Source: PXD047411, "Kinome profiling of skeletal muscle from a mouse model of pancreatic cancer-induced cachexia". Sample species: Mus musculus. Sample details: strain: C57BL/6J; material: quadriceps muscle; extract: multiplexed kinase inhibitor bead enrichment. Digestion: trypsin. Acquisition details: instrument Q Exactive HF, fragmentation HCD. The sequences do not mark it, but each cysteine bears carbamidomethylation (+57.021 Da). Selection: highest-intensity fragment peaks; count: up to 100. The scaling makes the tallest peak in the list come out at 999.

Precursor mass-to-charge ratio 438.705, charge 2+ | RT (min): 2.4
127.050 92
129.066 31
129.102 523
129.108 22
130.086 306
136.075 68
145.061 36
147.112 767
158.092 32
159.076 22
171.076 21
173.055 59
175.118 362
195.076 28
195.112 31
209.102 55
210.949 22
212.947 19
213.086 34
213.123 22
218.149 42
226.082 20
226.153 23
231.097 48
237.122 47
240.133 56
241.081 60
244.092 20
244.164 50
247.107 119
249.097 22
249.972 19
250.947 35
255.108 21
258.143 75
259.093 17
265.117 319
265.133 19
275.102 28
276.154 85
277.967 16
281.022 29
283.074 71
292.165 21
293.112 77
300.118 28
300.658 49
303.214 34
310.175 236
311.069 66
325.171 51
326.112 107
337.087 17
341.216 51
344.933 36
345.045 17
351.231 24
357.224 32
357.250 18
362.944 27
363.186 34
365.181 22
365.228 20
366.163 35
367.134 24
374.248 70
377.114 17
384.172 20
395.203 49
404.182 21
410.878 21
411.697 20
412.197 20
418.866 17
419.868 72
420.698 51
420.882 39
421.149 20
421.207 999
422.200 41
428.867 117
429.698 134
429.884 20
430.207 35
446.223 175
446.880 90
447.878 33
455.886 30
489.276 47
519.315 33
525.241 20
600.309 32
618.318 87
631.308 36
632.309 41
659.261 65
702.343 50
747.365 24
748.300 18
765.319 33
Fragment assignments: [(158.092, "y1-NH3"), (175.118, "y1"), (231.097, "a2"), (241.081, "b2-H2O"), (259.093, "b2"), (300.658, "y5-H2O++"), (303.214, "y2"), (357.224, "y3-NH3"), (365.181, "y6-H2O++"), (374.248, "y3"), (429.698, "prec-H2O++"), (489.276, "y4"), (600.309, "y5-H2O"), (618.318, "y5"), (747.365, "y6")]
Peptide candidates:
1. EEEDAKR, probability 90%
Elemental formula: C34H57N11O16 | Calculated mass: 875.3985 Da | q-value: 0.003 | Protein: Troponin T, fast skeletal muscle (Tnnt3, Q9QZ47) | Residues: 143-149 | Species: Mus musculus